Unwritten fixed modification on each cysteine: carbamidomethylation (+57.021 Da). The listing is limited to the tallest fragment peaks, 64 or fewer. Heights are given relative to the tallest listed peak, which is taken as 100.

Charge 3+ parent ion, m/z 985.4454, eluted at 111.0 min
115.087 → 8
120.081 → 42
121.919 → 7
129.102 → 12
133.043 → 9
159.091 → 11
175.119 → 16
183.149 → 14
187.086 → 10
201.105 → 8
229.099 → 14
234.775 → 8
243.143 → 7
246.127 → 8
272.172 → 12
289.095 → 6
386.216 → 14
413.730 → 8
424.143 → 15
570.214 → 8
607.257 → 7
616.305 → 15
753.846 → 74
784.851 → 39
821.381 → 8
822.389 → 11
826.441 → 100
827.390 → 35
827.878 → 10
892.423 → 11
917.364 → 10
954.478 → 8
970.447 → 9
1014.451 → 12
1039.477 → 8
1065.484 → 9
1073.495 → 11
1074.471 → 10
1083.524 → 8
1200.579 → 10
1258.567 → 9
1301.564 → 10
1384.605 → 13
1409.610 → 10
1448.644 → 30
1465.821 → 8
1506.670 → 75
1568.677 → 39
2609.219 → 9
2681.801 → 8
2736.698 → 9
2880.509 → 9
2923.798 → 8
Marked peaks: {"175.119": "y1 +R", "272.172": "y2 +P", "386.216": "y3 +N", "616.305": "y5 +TE", "826.441": "y7 +PL", "413.730": "y7++", "1083.524": "y9 +EQ", "1409.610": "y13", "1506.670": "y14 +P", "753.846": "y14++", "827.390": "y15++ +F", "1073.495": "b10", "1301.564": "b12 +PM", "1448.644": "b13 +F", "201.105": "internal PM-CO", "229.099": "internal PM", "424.143": "internal PGN(-nh3)GD", "120.081": "F immonium", "133.043": "C(cam) immonium"}
Suggested sequence: ACKPDLSAETPMFPGN(-nh3)GDEQPLTENPR - 35%
Neutral mass: 2953.314 Da

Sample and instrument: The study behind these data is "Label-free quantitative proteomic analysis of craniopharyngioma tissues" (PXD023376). Species sampled: Homo sapiens. Sample details: material: tumor tissue; clinical group: adamantinomatous craniopharyngioma. Digestion of the proteins employed trypsin. Recorded with HCD fragmentation (instrument: Q Exactive Plus).